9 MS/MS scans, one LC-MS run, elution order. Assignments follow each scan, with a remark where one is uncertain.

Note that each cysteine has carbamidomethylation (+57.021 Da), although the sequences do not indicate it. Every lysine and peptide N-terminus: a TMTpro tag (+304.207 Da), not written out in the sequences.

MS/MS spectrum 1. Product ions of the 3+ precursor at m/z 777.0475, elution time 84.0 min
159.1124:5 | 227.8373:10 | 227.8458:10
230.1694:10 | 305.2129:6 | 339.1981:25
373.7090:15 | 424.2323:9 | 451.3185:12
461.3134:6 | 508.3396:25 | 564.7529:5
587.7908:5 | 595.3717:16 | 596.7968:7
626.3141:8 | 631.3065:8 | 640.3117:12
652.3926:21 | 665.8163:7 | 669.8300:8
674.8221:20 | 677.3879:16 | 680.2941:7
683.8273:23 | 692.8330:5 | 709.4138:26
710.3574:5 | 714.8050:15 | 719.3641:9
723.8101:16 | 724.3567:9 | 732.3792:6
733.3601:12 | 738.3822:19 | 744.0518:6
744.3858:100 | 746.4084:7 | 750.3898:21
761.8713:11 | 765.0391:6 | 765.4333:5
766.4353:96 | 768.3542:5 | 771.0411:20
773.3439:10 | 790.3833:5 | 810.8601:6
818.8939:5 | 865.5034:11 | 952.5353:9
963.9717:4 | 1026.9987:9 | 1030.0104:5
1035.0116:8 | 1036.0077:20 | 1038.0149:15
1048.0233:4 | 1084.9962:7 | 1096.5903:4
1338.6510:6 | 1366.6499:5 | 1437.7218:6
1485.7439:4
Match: RT[Phospho]N[Deamidated]STGGSSGSSVGGGSGK
How sure: probable
Also possible: nothing close
Matched peaks:
tag ion: 305.21
b_4-H3PO4 2+: 373.71
b_5-H3PO4 2+: 424.23
y_1: 451.32
b_1: 461.31
y_2: 508.34
b_8-H2O 2+: 564.75
y_3: 595.37
b_10-H3PO4 2+: 596.80
b_11-H3PO4 2+: 640.31
y_4: 652.39
b_11-H2O 2+: 680.29
b_12-H3PO4 2+: 683.83
y_5: 709.41
b_12-H2O 2+: 723.81
b_13-H3PO4 2+: 733.36
precursor-H3PO4 3+: 744.39
b_4-H3PO4: 746.41
b_14-H3PO4 2+: 761.87
y_6: 766.44
precursor-H2O 3+: 771.04
b_13-H2O 2+: 773.34
b_15-H3PO4 2+: 790.38
b_14 2+: 810.86
b_16-H3PO4 2+: 818.89
y_7: 865.50
y_8: 952.54
y_10: 1096.59
b_12-H3PO4: 1366.65
y_15: 1485.74

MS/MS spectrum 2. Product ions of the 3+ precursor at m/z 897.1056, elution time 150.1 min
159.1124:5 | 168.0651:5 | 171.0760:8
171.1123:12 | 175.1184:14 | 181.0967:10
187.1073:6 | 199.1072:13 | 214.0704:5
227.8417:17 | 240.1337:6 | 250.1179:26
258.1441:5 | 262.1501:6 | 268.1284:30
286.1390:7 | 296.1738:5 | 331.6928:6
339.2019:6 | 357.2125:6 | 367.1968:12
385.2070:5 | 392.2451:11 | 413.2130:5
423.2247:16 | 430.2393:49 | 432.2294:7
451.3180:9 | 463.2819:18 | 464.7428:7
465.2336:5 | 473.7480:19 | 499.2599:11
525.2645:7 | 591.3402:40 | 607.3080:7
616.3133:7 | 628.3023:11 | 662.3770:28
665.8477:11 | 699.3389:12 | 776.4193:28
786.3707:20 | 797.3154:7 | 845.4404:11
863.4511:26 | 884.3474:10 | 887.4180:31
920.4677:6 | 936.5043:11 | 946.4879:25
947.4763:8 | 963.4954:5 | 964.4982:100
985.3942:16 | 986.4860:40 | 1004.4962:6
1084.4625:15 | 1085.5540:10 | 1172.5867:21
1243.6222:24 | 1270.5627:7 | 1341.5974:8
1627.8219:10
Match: SAQANSTPTSVASVVTSAES[Phospho]PASR
How sure: secure
Also possible: nothing close
Matched peaks:
internal SV-CO: 159.11
internal VA: 171.11
y_1: 175.12
internal TP-H2O: 181.10
internal SV: 187.11
internal TP: 199.11
internal SVA-H2O: 240.13
internal SVA: 258.14
y_2: 262.15
internal STP-H2O: 268.13
internal STP: 286.14
internal VASV: 357.21
internal PTSV: 385.21
b_1: 392.25
y_4-NH3: 413.21
y_4: 430.24
b_2: 463.28
y_5-H3PO4: 499.26
b_3: 591.34
y_6-H3PO4: 628.30
b_4: 662.38
y_7-H3PO4: 699.34
b_5: 776.42
y_8-H3PO4: 786.37
y_7: 797.32
b_6-H2O: 845.44
b_6: 863.45
y_8: 884.35
y_9-H3PO4: 887.42
a_7: 936.50
b_7-H2O: 946.49
b_7-NH3: 947.48
b_7: 964.50
y_9: 985.39
y_10-H3PO4: 986.49
y_10: 1084.46
y_11-H3PO4: 1085.55
y_12-H3PO4: 1172.59
y_13-H3PO4: 1243.62
y_12: 1270.56
y_13: 1341.60
y_17-H3PO4: 1627.82

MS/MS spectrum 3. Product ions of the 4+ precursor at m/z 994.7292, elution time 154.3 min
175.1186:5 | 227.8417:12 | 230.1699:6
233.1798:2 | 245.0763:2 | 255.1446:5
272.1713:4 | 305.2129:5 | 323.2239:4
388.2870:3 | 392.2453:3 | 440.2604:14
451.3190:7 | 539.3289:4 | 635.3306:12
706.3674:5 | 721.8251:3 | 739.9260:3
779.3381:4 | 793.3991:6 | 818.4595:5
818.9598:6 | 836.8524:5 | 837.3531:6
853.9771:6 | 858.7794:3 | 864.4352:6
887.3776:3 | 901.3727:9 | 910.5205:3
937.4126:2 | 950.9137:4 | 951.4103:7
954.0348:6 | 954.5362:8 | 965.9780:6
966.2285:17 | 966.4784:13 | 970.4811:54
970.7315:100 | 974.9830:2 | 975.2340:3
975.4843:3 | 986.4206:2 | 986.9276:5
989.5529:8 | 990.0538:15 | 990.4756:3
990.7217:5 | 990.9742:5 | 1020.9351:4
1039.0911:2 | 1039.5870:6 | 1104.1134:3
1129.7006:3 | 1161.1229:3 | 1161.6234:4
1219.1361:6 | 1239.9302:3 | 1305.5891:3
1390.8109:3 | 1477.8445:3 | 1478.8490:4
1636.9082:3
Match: SQDASAEQS[Phospho]DHDDEVASLASASGGFGTKVPAPR
How sure: secure
Also possible: nothing close
Matched peaks:
y_1: 175.12
y_2-NH3: 255.14
y_2: 272.17
tag ion: 305.21
b_1: 392.25
y_4: 440.26
y_5: 539.33
b_3: 635.33
b_4: 706.37
b_11-H3PO4 2+: 721.83
b_12-H3PO4 2+: 779.34
b_5: 793.40
y_14 2+: 818.46
y_14 2+ M+1: 818.96
b_13-H3PO4 2+: 836.85
b_13-H3PO4 2+ M+1: 837.35
y_15 2+: 853.98
b_6: 864.44
b_14-H3PO4 2+: 901.37
y_16 2+: 910.52
b_15-H3PO4 2+: 950.91
b_15-H3PO4 2+ M+1: 951.41
y_17 2+: 954.03
y_17 2+ M+1: 954.54
b_16-H3PO4 2+: 986.42
b_16-H3PO4 2+ M+1: 986.93
y_18 2+: 989.55
y_18 2+ M+1: 990.05
precursor-NH3 4+: 990.48
precursor-NH3 4+ M+1: 990.72
precursor-NH3 4+ M+2: 990.97
y_19 2+: 1039.09
y_8: 1129.70
y_21 2+: 1161.12
y_21 2+ M+1: 1161.62
b_10-H3PO4: 1305.59
y_11: 1390.81
y_12: 1477.84
y_12 M+1: 1478.85

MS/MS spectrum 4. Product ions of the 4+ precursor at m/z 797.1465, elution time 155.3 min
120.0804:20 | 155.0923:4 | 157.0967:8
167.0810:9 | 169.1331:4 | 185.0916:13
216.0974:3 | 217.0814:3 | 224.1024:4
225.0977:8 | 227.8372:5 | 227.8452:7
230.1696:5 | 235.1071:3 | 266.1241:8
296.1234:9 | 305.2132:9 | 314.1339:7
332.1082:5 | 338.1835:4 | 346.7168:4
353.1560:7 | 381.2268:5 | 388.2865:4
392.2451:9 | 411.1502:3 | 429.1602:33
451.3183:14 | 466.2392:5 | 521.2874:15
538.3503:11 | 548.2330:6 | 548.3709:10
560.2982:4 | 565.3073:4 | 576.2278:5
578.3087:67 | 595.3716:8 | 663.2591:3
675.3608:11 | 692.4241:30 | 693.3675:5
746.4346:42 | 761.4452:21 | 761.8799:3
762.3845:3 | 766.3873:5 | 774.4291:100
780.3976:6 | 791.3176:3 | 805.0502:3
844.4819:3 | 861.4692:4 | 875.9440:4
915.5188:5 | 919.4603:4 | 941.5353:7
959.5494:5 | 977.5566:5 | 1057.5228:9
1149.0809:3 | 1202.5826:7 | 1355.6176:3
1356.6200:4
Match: SEGPVPSEDFSGAVLSHQPTS[Phospho]PGSK
How sure: secure
Also possible: nothing close
Matched peaks:
F immonium: 120.08
internal PS-CO: 157.10
internal PS-H2O: 167.08
internal PS: 185.09
internal SGA: 216.10
internal SE: 217.08
internal SH: 225.10
internal FS: 235.11
internal HQ: 266.12
internal PSE-H2O: 296.12
tag ion: 305.21
internal PSE: 314.13
internal SED: 332.11
internal LSH: 338.18
y_4 2+: 346.72
internal SHQ: 353.16
y_5-H3PO4 2+: 381.23
b_1: 392.25
internal PSED: 429.16
y_1: 451.32
internal LSHQ: 466.24
b_2: 521.29
y_2: 538.35
b_3-H2O: 560.30
internal PSEDF: 576.23
b_3: 578.31
y_3: 595.37
internal PSEDFS: 663.26
b_4: 675.36
y_4: 692.42
a_5: 746.43
y_5-H3PO4: 761.45
y_11 2+: 761.88
y_11 2+ M+1: 762.38
b_5: 774.43
y_7-H3PO4: 959.55
y_7: 1057.52
b_9: 1202.58

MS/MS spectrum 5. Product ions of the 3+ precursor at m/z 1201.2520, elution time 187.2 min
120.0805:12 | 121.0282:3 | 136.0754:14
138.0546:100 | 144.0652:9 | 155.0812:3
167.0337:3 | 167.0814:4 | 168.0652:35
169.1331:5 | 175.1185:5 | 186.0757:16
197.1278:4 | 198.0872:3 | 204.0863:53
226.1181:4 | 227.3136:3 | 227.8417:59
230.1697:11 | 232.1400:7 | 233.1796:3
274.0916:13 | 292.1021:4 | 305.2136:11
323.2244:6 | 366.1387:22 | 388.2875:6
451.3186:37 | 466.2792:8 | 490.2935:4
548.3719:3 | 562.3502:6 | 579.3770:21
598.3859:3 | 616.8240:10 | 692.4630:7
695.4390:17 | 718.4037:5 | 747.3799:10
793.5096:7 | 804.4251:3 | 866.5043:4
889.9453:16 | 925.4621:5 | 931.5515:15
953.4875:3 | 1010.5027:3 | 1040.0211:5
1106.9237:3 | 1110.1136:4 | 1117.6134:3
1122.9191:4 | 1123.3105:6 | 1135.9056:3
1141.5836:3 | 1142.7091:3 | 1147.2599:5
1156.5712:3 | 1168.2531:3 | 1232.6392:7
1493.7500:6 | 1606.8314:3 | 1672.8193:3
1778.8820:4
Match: RLLEDGEDFNLGDALDSSNS[Phospho]M[Oxidation]QTIQK at M+1
How sure: outside chance
Also possible: RLLEDGEDFNLGDALDS[Phospho]SNSM[Oxidation]QTIQK at M+1 (outside chance); RLLEDGEDFNLGDALDSS[Phospho]NSM[Oxidation]QTIQK at M+1 (outside chance)
Matched peaks under the best match:
F immonium: 120.08
tag ion: 305.21
y_1: 451.32
b_5 2+: 466.28
y_2-NH3: 562.35
y_2: 579.38
b_8 2+: 616.82
y_3: 692.46
b_10 2+: 747.38
y_4: 793.51
b_13 2+: 889.95
b_14 2+: 925.46
b_5: 931.55
b_7: 1117.61
precursor-H3PO4 3+: 1168.25
b_8: 1232.64
b_10: 1493.75
b_11: 1606.83
b_13: 1778.88

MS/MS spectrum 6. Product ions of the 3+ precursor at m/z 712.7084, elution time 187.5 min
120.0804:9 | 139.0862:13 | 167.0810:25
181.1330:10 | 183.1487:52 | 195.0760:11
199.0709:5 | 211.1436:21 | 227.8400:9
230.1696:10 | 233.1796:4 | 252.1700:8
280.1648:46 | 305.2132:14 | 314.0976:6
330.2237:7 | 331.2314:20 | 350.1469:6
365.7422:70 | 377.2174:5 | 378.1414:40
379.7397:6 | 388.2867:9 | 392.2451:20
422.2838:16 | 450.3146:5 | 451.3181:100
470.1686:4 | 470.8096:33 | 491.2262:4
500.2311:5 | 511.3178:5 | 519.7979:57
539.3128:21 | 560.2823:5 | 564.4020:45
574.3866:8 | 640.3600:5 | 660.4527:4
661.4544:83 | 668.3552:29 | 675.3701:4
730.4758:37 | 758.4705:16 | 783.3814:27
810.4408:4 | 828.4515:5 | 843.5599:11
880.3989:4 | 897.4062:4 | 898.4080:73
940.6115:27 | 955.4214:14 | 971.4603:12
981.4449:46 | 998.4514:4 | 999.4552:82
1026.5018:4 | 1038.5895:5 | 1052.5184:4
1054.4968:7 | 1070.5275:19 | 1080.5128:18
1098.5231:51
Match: SFEDDTVPLS[Phospho]PLK
How sure: secure
Also possible: nothing close
Matched peaks:
F immonium: 120.08
internal PL-CO: 183.15
internal PL: 211.14
tag ion: 305.21
y_3 2+: 331.23
y_4-H3PO4 2+: 365.74
internal PLS[Phospho]: 378.14
b_1: 392.25
y_5-H3PO4 2+: 422.28
y_1: 451.32
y_6-H3PO4 2+: 470.81
internal LS[Phospho]PL: 491.23
a_2: 511.32
y_6 2+: 519.80
b_2: 539.31
y_2: 564.40
a_3: 640.36
y_3: 661.45
b_3: 668.36
y_4-H3PO4: 730.48
b_4: 783.38
y_4-H2O: 810.44
y_4: 828.45
y_5-H3PO4: 843.56
b_5-H2O: 880.40
b_5: 898.41
y_6-H3PO4: 940.61
a_6: 971.46
b_6-H2O: 981.44
b_6: 999.46
y_6: 1038.59
a_7: 1070.53
b_7-H2O: 1080.51
b_7: 1098.52

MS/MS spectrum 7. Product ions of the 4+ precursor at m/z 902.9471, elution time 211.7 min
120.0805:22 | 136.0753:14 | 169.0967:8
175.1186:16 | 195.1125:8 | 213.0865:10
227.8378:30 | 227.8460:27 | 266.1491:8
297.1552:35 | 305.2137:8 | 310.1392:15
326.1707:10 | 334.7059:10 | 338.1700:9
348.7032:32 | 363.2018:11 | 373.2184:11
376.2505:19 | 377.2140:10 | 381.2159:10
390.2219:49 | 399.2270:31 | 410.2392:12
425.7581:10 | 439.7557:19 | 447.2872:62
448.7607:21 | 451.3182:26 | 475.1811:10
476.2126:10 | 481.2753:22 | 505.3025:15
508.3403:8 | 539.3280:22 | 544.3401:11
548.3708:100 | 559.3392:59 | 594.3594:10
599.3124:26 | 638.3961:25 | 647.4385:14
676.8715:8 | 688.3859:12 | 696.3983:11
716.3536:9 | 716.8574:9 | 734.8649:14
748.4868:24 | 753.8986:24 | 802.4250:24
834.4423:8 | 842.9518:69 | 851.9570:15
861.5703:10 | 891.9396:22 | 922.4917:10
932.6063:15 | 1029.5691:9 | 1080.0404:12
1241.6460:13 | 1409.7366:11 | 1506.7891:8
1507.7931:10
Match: AAPPPDS[Phospho]PPAEDVYDVPPPAPDLYDVPPGLR
How sure: probable
Also possible: nothing close
Matched peaks:
Y immonium: 136.08
y_1: 175.12
internal APP: 266.15
tag ion: 305.21
internal PPD: 310.14
internal PDL: 326.17
internal APPP: 363.20
b_1: 376.25
y_7 2+: 377.21
b_2: 447.29
y_5: 539.33
b_3: 544.34
y_6: 638.40
y_14 2+: 753.90
y_15 2+: 802.43
y_16-H2O 2+: 842.95
y_16 2+: 851.96
b_7-H3PO4: 922.49
y_9: 1029.57
y_11: 1241.65
y_13: 1409.74
y_14: 1506.79
y_14 M+1: 1507.79

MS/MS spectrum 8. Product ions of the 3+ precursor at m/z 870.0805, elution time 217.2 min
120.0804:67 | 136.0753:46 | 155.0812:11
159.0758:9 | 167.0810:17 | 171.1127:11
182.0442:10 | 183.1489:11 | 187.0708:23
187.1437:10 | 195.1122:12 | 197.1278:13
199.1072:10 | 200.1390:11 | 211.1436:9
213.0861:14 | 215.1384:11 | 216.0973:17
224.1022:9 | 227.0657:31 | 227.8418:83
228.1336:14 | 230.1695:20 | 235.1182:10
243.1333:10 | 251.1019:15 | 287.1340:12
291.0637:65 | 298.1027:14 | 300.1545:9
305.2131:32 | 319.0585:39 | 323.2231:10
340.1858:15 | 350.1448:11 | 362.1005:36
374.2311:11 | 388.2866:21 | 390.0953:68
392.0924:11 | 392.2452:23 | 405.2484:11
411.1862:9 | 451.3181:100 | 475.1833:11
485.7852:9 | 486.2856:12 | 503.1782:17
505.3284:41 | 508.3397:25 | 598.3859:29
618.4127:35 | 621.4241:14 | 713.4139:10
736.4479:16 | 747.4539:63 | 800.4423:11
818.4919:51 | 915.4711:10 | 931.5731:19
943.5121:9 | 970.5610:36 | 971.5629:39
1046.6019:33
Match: SLLEALDYDS[Phospho]SDDSDFK
How sure: uncertain
Also possible: SLLEALDYDSS[Phospho]DDSDFK (outside chance); SLLEALDY[Phospho]DSSDDSDFK (outside chance)
Matched peaks under the best match:
F immonium: 120.08
Y immonium: 136.08
internal ALD: 300.15
tag ion: 305.21
b_1: 392.25
y_1: 451.32
b_2: 505.33
y_2: 598.39
b_3: 618.41
y_3: 713.41
b_4: 747.45
y_4: 800.44
b_5: 818.49
y_5: 915.47
b_6: 931.57
b_7: 1046.60

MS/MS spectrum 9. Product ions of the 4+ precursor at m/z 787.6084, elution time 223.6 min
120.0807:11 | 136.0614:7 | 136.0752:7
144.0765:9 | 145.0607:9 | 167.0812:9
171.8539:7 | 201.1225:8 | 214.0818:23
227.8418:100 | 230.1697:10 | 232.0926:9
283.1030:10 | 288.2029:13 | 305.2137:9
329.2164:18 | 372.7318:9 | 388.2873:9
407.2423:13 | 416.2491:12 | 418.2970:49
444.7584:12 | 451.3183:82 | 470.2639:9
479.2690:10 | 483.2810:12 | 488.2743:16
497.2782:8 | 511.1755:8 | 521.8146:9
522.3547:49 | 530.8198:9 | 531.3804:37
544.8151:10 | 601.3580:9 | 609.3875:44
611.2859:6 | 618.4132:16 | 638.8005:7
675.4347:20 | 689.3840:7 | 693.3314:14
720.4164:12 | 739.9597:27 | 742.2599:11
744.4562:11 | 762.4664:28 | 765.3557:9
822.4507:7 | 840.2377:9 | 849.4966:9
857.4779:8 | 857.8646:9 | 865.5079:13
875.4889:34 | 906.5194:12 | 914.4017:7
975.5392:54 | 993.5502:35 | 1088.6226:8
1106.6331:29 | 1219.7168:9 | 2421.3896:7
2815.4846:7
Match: IISGSSGSLLS[Phospho]S[Phospho]GS[Phospho]QESDSSQSAK
How sure: outside chance
Also possible: IISGSSGSLLSS[Phospho]GS[Phospho]QES[Phospho]DSSQSAK (outside chance); IISGSSGSLLS[Phospho]SGS[Phospho]QES[Phospho]DSSQSAK (outside chance); IISGSSGSLLS[Phospho]S[Phospho]GSQES[Phospho]DSSQSAK (outside chance)
Matched peaks under the best match:
internal SG: 145.06
internal IS: 201.12
internal SGS-H2O: 214.08
internal SGS: 232.09
tag ion: 305.21
b_1: 418.30
y_1: 451.32
y_2: 522.35
b_2: 531.38
y_3: 609.39
b_3: 618.41
b_4: 675.43
y_4-NH3: 720.42
b_5-H2O: 744.46
b_5: 762.47
b_6: 849.50
b_7: 906.52
b_8-H2O: 975.54
b_8: 993.55
b_9-H2O: 1088.62
b_9: 1106.63
b_10: 1219.72

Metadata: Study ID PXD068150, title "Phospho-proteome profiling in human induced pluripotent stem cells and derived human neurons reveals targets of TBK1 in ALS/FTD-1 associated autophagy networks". The biological material was derived from Homo sapiens. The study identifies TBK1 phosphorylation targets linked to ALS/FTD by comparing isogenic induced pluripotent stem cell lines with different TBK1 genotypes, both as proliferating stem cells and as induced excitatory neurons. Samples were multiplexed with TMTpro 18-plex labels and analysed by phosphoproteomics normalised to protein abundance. Cell pellets lysed in guanidine HCl, reduced, alkylated, LysC/trypsin digested, TMTpro 18-plex labelled and pooled; TiO2 phosphopeptide enrichment with flow-through kept; high-pH reversed-phase fractionation; Orbitrap LC-MS/MS with HCD MS2. The sample: method: TMTpro 18-plex, Orbitrap HCD MS2. Proteolysis: trypsin. Fragmentation was carried out by HCD.